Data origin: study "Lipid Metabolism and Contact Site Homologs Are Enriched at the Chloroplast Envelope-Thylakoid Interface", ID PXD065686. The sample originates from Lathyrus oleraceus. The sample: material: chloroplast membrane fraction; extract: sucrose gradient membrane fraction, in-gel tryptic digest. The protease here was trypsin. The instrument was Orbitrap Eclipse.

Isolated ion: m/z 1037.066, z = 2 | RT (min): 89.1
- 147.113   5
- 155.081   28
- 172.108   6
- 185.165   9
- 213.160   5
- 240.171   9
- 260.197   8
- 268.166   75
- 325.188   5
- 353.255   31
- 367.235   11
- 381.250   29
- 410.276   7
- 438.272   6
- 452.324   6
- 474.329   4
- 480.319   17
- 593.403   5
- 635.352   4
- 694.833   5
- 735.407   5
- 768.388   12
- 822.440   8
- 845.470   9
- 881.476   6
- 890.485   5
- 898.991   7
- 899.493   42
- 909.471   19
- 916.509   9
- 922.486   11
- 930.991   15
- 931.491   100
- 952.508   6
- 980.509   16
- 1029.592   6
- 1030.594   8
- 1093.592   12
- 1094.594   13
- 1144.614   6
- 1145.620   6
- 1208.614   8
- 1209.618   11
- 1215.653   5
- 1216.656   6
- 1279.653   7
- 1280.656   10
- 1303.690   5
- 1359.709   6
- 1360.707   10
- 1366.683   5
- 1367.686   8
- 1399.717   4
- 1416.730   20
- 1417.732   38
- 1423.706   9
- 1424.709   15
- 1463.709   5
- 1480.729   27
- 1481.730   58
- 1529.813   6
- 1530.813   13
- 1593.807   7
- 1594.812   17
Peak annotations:
y1 147.113
y2 260.197
y4 474.329
y6 735.407
y7 822.440
y8 909.471
y9 980.509
y10 1093.592
y11 1208.614
y12 1279.653
y13 1366.683
y14 1423.706
y15 1480.729
y16 1593.807
y19++ 930.991
b2 213.160
b4 367.235
b5 480.319
b6 593.403
y8-CH4SO 845.470
y9-CH4SO 916.509
y10-CH4SO 1029.592
y11-CH4SO 1144.614
y12-CH4SO 1215.653
y14-CH4SO 1359.709
y15-CH4SO 1416.730
y15-NH3 1463.709
y16-CH4SO 1529.813
y19-CH4SO++ 898.991
y19-NH3++ 922.486
a2 185.165
a5 452.324
int. LPG 268.166
int. LPGL 381.250
int. PGLIG 438.272
y10-CH4SO isotope 1030.594
y10 isotope 1094.594
y11-CH4SO isotope 1145.620
y11 isotope 1209.618
y12-CH4SO isotope 1216.656
y12 isotope 1280.656
y14-CH4SO isotope 1360.707
y13 isotope 1367.686
Sequences that fit: {"VLPGLIGGSADLASSNM[Oxidation]TLLK": "85%", "VLPGLLGGSADLASSNM[Oxidation]TLLK": "15%"}
Mass alone cannot separate the I and L versions.
Monoisotopic mass: 2072.1187 Da | Precursor neutral mass: 2072.117 Da | Residues the ladder does not order: V1-L2, P3-G4, N16-M17, T18-L19